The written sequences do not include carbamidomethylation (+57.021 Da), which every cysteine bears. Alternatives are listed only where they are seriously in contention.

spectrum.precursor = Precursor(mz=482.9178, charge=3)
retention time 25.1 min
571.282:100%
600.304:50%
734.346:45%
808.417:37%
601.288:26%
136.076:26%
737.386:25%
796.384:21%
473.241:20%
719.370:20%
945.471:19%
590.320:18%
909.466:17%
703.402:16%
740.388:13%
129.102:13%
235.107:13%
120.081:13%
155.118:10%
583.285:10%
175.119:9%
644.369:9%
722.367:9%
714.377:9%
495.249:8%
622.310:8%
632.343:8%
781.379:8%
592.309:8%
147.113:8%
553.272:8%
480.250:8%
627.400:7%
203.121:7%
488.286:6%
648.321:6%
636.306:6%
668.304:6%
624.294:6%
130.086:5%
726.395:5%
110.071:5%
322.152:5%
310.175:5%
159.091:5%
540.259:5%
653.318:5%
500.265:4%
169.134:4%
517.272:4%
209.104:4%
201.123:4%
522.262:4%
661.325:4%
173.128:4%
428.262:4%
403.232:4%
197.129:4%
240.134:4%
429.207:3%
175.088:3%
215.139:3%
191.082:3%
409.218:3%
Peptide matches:
* VMSIAHAIEANYK (confidence 0.99)
Formula: C64H103N17O19S; Calculated monoisotopic mass: 1445.7337 Da; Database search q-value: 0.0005; Protein: dihydropyrimidine dehydrogenase (NADP(+)) (PPAR00522_LOCUS17979, A0A7S0VCA2); Location: 290-302; Precursor neutral mass: 1445.732 Da; Order not fixed by the main ion series: V1-A5, A10-N11
Fragment matches:
600.304,y11-NH3++
808.417,y7
136.076,imm. Y
737.386,y6
473.241,y8++
719.370,y6-H2O
945.471,y8
129.102,y1-H2O
495.249,y4
147.113,y1
203.121,a2
624.294,y5
130.086,y1-NH3
110.071,imm. H
310.175,y2
409.218,internal SIAH

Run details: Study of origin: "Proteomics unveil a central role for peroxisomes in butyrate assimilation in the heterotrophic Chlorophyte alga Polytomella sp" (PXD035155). The material is from Polytomella sp. SAG 198.80. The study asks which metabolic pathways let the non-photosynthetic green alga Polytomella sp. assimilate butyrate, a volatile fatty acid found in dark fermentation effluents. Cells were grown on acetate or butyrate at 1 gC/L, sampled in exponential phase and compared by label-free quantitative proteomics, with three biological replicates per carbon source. Conditions of this sample: strain: SAG 198.80; material: cells; medium: HBP medium with butyrate (1 gC/L); time: exponential growth phase. Proteins were subjected to digestion with trypsin. These spectra were measured on Q Exactive HF.